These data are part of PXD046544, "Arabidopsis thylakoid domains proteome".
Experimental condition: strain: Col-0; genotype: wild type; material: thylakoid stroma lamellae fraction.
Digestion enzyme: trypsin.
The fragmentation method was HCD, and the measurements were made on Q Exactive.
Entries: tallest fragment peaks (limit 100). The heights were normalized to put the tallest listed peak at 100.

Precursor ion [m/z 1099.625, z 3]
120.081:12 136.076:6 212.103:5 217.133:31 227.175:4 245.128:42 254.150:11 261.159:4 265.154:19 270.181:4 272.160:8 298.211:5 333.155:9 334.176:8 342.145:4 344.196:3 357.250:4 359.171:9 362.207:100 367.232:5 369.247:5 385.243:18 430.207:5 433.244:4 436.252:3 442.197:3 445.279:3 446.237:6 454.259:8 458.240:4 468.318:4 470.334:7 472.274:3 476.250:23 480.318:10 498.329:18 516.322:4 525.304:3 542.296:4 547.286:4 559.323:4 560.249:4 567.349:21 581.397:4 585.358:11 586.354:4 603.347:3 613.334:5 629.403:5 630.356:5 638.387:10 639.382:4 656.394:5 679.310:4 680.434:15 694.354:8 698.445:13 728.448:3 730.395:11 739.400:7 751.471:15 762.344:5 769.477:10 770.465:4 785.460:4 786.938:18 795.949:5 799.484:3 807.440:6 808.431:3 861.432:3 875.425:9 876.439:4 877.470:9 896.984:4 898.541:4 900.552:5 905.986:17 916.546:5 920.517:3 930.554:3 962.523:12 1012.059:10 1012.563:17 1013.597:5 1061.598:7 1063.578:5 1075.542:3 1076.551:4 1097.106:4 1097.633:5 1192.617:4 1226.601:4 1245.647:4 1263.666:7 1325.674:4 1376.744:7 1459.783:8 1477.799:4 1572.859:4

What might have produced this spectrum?
- GTLLLSLAFM(ox)EALTIYGLVVALALLFANPFV - secure, 99%

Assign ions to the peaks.
120.081 is immonium F; 136.076 is immonium Y; 212.103 is int. NP; 217.133 is int. PF-CO; 227.175 is int. LL; 245.128 is int. PF; 254.150 is b3-H2O+; 261.159 is int. LF; 265.154 is y2+; 270.181 is int. GLV; 272.160 is b3+; 298.211 is int. LAL; 333.155 is int. FAN; 334.176 is int. IYG; 344.196 is y3-H2O+; 357.250 is a4+; 359.171 is int. NPF; 362.207 is y3+; 367.232 is b4-H2O+; 369.247 is int. GLVV; 385.243 is b4+; 430.207 is int. FANP; 433.244 is int. YGLV; 445.279 is int. ALLF; 446.237 is int. LFAN; 458.240 is y4-H2O+; 470.334 is a5+; 476.250 is y4+; 480.318 is b5-H2O+; 498.329 is b5+; 547.286 is y5+; 567.349 is b6-H2O+; 585.358 is b6+; 680.434 is b7-H2O+; 694.354 is y6+; 698.445 is b7+; 751.471 is b8-H2O+; 769.477 is b8+; 807.440 is y7+; 898.541 is b9-H2O+; 916.546 is b9+; 920.517 is y8+; 1063.578 is b10+; 1192.617 is b11+; 1245.647 is b12-H2O+; 1263.666 is b12+; 1376.744 is b13+; 1459.783 is b14-H2O+; 1477.799 is b14+; 1572.859 is b15-H2O+